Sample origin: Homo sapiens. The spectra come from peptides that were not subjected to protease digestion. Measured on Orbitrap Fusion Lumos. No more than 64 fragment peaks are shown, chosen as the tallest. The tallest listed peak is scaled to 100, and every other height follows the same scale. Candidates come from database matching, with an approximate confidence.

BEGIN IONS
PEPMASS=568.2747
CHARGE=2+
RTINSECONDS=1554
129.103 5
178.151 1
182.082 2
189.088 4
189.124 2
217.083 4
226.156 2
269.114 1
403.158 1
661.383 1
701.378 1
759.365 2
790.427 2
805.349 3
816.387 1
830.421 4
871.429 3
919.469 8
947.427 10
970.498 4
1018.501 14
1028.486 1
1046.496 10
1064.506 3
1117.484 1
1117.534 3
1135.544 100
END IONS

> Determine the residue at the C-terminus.
The residue is alanine (A).

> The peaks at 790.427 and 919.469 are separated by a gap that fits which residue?
The two peaks differ by 129.042; this matches glutamate (E), residue mass 129.043.

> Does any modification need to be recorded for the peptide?
No modifications to list.

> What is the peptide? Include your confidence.
SEEERKGMVA
Confidence: confident

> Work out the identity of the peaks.
189.124 = y(2); 661.383 = y(6); 790.427 = y(7); 919.469 = y(8); 217.083 = b(2); 759.365 = b(6); 816.387 = b(7); 947.427 = b(8); 1046.496 = b(9); 1028.486 = b(9)-H2O; 189.088 = a(2); 1018.501 = a(9); 1135.544 = parent

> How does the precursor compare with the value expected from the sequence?
Error in ppm: +0.8 (calculated m/z 568.2742).

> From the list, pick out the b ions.
b2, b6, b7, b8 and b9.

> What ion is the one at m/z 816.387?
Peak m/z 816.387 -> b(7): the first 7 residues (SEEERKG), charge 1+.

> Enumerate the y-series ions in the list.
y2, y6, y7 and y8.